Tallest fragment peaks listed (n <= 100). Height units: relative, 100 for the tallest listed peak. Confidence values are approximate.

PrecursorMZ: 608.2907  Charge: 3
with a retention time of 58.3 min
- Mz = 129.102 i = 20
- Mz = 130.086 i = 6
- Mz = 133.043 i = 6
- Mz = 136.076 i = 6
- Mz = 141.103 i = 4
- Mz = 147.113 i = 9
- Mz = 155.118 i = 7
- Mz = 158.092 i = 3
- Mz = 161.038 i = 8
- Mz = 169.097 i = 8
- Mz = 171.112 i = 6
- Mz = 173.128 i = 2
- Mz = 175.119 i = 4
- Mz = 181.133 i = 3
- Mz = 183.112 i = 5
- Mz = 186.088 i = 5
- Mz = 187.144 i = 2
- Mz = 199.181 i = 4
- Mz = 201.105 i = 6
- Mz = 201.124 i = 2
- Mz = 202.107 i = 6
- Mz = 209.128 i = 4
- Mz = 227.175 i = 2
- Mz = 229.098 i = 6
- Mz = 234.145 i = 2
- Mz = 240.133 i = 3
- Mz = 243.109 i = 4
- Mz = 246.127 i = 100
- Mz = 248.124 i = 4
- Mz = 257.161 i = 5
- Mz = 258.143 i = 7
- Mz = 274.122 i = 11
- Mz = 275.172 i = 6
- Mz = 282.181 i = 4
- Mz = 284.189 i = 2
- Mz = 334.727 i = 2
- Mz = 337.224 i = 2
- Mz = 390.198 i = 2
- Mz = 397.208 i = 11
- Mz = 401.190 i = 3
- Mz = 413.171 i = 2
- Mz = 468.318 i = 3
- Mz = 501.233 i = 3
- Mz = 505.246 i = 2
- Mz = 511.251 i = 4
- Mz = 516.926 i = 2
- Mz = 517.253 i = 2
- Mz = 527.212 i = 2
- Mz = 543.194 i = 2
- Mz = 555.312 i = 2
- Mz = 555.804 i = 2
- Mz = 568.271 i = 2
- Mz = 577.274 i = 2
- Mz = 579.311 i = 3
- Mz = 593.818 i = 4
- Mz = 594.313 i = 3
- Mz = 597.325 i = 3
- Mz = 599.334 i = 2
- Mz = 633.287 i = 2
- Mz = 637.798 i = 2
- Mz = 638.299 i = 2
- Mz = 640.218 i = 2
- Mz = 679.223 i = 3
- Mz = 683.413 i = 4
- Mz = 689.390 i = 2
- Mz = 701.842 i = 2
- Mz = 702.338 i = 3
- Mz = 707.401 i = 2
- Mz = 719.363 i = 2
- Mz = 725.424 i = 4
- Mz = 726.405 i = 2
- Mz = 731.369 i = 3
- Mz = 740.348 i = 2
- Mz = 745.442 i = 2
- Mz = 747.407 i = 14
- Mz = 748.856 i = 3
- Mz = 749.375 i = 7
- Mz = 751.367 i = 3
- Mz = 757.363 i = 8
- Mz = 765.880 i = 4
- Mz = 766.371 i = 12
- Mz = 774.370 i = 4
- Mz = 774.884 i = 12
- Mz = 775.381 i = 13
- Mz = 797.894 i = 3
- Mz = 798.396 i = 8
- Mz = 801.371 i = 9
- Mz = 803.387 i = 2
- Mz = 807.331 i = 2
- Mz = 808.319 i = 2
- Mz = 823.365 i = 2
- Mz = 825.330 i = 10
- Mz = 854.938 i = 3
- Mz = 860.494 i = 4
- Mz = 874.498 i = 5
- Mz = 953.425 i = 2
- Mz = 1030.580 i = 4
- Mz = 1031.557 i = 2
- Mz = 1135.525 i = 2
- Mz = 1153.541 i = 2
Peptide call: C[Carbamidomethyl]IPALDSLKPANEDQK plus an aluminium ion in place of three protons (+23.958 Da), site not determined
Conf.: 0.90
Neutral mass: 1821.850 Da
Peak assignments: {"y1": 147.113, "y2": 275.172, "y3": 390.198, "y4": 543.194, "y7": 825.330, "y7++": 413.171, "y8": 953.425, "y10": 1153.541, "y10++": 577.274, "y14++": 775.381, "y14+++": 517.253, "b2": 274.122, "b7": 757.363, "y1-H2O": 129.102, "y1-NH3": 130.086, "y2-H2O": 257.161, "y2-NH3": 258.143, "y5-NH3": 640.218, "y7-H2O": 807.331, "y10-H2O": 1135.525, "y10-H2O++": 568.271, "y14-H2O++": 766.371, "a1": 133.043, "a2": 246.127, "internal-IPA": 282.181, "internal-PALD": 397.208, "internal-PALDSL": 597.325, "internal-PANE[Cation:Al]DQ": 679.223}

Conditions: Taxonomy: Mus musculus. Sample conditions: strain: C57BL/6; material: jejunum enterocytes. Peptides were generated by digestion with trypsin. The spectra were recorded with HCD fragmentation.